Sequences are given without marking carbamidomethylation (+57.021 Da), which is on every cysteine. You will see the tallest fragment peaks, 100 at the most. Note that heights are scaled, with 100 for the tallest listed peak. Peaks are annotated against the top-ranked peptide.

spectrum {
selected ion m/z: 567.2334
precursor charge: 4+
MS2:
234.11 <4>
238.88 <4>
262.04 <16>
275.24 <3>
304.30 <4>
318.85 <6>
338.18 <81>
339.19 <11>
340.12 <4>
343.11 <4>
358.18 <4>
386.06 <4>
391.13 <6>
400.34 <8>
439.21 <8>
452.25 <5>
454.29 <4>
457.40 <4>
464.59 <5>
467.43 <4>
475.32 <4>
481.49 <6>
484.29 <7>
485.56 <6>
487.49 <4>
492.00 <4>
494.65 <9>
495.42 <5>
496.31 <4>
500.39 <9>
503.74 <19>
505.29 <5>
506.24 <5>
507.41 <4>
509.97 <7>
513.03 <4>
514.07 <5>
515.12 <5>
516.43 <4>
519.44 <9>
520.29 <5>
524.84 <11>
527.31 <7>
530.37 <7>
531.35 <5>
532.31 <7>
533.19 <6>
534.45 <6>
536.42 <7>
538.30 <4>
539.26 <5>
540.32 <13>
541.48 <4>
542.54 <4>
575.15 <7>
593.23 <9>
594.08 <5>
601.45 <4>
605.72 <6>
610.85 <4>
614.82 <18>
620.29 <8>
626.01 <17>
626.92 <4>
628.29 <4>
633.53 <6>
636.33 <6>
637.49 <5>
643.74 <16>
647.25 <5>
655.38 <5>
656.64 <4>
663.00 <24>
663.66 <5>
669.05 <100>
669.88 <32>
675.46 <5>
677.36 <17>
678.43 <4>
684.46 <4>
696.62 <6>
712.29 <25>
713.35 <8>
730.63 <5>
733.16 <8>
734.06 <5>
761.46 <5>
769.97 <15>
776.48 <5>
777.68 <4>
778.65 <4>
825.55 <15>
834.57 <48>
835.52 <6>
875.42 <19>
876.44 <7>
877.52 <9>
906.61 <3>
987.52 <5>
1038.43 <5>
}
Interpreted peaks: 338.18 y2, 540.32 y4, 541.48 y4 iso1, 593.23 b5, 614.82 b11++, 626.01 y16+++, 643.74 b17+++, 655.38 y5, 669.05 y17+++, 712.29 y6, 713.35 y6 iso1, 875.42 y7, 876.44 y7 iso1, 1038.43 y8
Proposed sequence: (fo)-SM(ox)ESNGRPSTHYYGDSDYR (80%)
Neutral mass: 2264.904 Da

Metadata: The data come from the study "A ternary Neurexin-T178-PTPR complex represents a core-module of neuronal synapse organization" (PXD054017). Species listed for the study: Mus musculus and Rattus norvegicus. Proteins were subjected to digestion with trypsin. Low-resolution MS/MS; allow 0.5 m/z on fragment masses.